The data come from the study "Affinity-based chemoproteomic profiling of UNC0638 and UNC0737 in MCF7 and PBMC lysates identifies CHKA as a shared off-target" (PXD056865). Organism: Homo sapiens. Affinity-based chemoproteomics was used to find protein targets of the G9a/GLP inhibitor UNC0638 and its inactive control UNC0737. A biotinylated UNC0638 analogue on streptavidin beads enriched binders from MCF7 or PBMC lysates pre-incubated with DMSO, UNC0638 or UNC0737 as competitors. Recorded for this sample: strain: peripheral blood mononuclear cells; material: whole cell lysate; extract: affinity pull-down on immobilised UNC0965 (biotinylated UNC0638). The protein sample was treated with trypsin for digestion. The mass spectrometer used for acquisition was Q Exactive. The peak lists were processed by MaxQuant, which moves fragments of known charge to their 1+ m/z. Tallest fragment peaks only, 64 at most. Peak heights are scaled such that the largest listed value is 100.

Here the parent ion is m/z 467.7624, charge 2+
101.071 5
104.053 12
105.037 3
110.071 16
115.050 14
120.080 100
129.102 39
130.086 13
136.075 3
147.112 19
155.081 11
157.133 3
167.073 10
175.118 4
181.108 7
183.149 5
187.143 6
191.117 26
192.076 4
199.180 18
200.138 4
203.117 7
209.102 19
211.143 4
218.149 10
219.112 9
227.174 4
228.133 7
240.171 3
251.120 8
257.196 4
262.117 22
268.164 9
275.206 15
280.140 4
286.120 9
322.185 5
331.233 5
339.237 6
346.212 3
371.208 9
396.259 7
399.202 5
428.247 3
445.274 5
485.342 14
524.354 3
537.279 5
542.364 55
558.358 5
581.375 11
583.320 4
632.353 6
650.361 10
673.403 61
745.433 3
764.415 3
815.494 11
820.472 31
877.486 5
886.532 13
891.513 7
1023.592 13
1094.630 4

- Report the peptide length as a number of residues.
  Peptide length = 8 residues.

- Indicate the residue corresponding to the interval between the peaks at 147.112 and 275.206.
  Gap: 128.094 | Match: lysine (K) | Residue mass: 128.095

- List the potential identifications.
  {"(+43.01)-AFMGPLKK": "90%"}

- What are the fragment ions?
  y1 = 147.11; y2 = 275.21; y4 = 485.34; y5 = 542.36; y6 = 673.40; y7 = 820.47; b1 = 115.05; b2 = 262.12; y1-H2O = 129.10; y1-NH3 = 130.09; y2-H2O = 257.20; internal-GP = 155.08; internal-PL-CO = 183.15; internal-PL = 211.14; internal-GPL = 268.16; internal-MGP = 286.12; internal-PLK = 339.24; internal-GPLK = 396.26; internal-MGPL = 399.20; imm M = 104.05; imm F = 120.08